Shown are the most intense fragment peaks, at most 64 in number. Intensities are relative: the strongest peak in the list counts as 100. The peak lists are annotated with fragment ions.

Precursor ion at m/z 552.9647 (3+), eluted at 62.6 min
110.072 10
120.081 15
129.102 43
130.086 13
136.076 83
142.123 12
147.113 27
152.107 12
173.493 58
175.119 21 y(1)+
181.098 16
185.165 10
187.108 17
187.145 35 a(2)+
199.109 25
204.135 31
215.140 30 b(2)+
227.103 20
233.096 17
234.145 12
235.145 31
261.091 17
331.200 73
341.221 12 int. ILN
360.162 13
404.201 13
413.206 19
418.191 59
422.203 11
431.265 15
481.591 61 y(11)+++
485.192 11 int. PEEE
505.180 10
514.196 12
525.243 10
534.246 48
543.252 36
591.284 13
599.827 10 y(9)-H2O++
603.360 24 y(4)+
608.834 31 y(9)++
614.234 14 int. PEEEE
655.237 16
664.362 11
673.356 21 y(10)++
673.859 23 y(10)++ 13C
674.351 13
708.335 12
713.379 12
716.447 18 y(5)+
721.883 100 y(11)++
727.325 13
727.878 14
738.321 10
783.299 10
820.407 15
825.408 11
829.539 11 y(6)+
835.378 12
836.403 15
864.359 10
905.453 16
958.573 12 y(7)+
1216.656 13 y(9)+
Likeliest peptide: LTPEEEEILNK(+58.01)KR
Reliability: 0.40
Alternatives: LTPEEEEILNKK(+58.01)R [0.35]
Same sequence; the site is what is uncertain.

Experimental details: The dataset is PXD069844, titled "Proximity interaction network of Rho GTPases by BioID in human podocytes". The origin of the sample is Homo sapiens. The sample: material: immortalized podocytes, streptavidin pulldown; treatment: BioID bait Cdc42; genotype: wild type. Proteins were cut into peptides with trypsin. Spectra were acquired on Orbitrap Fusion.